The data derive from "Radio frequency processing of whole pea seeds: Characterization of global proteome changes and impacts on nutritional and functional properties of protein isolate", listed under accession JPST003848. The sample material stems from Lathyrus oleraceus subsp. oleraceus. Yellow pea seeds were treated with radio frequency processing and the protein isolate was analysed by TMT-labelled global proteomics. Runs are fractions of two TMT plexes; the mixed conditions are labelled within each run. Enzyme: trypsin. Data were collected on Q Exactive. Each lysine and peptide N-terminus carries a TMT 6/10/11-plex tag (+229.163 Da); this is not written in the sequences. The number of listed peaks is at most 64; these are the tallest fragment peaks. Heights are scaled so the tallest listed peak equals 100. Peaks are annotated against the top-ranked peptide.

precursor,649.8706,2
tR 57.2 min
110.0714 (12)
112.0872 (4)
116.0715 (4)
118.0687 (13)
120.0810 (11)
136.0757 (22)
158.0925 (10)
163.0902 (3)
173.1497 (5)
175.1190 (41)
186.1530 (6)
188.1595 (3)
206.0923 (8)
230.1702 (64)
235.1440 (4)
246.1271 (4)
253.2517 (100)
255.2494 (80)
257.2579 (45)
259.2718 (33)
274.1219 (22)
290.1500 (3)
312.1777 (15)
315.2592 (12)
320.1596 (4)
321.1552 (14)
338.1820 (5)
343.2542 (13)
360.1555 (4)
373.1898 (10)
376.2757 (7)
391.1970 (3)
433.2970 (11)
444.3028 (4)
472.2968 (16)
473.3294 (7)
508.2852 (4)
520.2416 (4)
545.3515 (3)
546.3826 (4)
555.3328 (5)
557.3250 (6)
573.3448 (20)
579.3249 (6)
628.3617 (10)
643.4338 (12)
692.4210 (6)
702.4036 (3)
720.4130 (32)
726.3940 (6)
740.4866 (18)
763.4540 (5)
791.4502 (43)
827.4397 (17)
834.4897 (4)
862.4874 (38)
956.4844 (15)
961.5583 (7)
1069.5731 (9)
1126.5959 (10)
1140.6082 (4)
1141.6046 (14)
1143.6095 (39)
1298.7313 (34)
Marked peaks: y1 +R 175.1190 | y2 +Y 338.1820 | y4 +AV 508.2852 | y5 +A 579.3249 | y6 +F 726.3940 | y7 +T 827.4397 | y8 +E 956.4844 | b1 +L 343.2542 | b2 +E 472.2968 | b3 +T 573.3448 | b4 +F 720.4130 | b5 +A 791.4502 | b6 +A 862.4874 | b7 +V 961.5583 | y1-17 158.0925 | y2-17 321.1552 | b3-18 555.3328 | b4-18 702.4036 | a1 315.2592 | a2 444.3028 | a3 545.3515 | a4 692.4210 | a5 763.4540 | a6 834.4897 | parent 1298.7313 | int(FAA) 290.1500 | int(TFA) 320.1596 | int(TFAA) 391.1970 | Imm-R-17 112.0872 | Imm-F 120.0810 | Imm-Y 136.0757 | cleaved tag 230.1702
Assignment: LETFAAVYR (99%)
Mods: only the fixed ones; Monoisotopic mass: 1297.7233 Da; Share of listed intensity explained: 47%; Taxon: Pisum sativum